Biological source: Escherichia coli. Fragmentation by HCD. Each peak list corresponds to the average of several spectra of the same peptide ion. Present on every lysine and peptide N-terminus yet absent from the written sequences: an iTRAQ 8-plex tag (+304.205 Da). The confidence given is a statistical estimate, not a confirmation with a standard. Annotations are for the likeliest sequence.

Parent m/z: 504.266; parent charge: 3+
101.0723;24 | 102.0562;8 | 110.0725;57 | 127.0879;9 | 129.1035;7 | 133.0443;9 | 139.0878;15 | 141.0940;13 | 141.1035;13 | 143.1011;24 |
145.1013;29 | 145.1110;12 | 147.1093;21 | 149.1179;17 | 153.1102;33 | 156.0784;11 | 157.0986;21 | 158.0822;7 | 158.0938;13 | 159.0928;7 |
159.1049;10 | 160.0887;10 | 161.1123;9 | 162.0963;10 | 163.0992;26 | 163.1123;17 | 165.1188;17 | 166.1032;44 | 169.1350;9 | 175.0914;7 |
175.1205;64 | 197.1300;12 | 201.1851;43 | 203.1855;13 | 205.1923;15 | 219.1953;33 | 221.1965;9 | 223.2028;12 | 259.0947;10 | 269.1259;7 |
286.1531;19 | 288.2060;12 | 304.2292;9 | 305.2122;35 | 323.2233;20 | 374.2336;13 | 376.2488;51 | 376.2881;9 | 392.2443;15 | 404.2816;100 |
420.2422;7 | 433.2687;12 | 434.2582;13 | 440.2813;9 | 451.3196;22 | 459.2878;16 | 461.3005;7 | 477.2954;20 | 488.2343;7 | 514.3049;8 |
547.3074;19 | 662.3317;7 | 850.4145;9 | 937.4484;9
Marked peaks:
175.1205 → y1
288.2060 → y2
547.3074 → y4
662.3317 → y5
850.4145 → y7
937.4484 → y8
376.2488 → b1
477.2954 → b2
158.0938 → y1-NH3
459.2878 → b2-H2O
101.0723 → imm Q
305.2122 → cleaved tag
Call: ATPSSTDQMLR (confidence 0.99)
Modified residues: only the fixed ones | Theoretical neutral mass: 1509.7764 Da | Share of listed intensity explained: 24% | Source protein: Sigma-E factor regulatory protein RseB (rseB, P0AFX9) | Location: 268-278